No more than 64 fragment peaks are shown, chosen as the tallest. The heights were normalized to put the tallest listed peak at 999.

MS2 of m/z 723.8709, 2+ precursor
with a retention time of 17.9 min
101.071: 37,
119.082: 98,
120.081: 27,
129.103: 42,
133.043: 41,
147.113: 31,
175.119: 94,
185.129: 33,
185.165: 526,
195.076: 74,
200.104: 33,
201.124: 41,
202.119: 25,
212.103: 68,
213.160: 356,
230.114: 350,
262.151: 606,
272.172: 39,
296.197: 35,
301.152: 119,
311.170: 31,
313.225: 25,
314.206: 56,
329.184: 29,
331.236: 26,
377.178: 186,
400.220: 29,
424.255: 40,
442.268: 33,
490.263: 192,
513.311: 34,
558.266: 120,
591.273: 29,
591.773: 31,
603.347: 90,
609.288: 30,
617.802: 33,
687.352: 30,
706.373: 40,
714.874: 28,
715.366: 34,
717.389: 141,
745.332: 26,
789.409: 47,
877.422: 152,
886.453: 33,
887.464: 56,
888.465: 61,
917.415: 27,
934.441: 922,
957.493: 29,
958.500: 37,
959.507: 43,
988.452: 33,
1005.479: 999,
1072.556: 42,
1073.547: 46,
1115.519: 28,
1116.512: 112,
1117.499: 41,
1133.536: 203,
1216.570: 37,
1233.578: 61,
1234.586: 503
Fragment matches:
ion	m/z
y1 +R	175.119
y2 +S	262.151
y3 +D	377.178
y4 +I	490.263
y5 +I	603.347
y6 +N	717.389
y7 +C(+57.02)	877.422
y8 +G	934.441
y9 +A	1005.479
y10 +Q	1133.536
y11 +T	1234.586
y11 2+	617.802
b2 +LV	213.160
b3 +T	314.206
b4 +Q	442.268
y8-NH3	917.415
y9-NH3	988.452
y10-H2O	1115.519
y10-NH3	1116.512
y10-H2O 2+	558.266
y11-H2O	1216.570
y11-NH3 2+	609.288
b3-H2O	296.197
b4-H2O	424.255
a2	185.165
p-H2O 2+	714.874
p-NH3 2+	715.366
QA internal	200.104
VT internal	201.124
TQ-CO internal	202.119
TQ-H2O internal	212.103
TQ internal	230.114
TQA internal	301.152
VTQ-H2O internal	311.170
VTQ internal	329.184
VTQA internal	400.220
immonium Q	101.071
immonium C(cam)	133.043
Top hit: LVTQAGC(+57.02)NIIDSR [confident]
PTMs: carbamidomethylation on C7 | Explained intensity: 86% | Protein match: Glycine cleavage system transcriptional repressor (VC_2159, Q9KQ45) | Taxon: Vibrio cholerae | Observed mass: 1445.727 Da

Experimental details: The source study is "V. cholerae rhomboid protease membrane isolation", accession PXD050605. Sample: Vibrio cholerae O1 biovar El Tor str. N16961. Membrane fractions of Vibrio cholerae wild type, a glpG deletion mutant and an rssP insertion mutant were compared by label-free proteomics. The aim was to find proteins that need the rhomboid proteases GlpG or RssP for membrane localization. Recorded for this sample: strain: N16961; material: membrane fraction; fraction: gel band 10. Digestion of the proteins employed trypsin. The mass spectrometer used for acquisition was Orbitrap Fusion Lumos.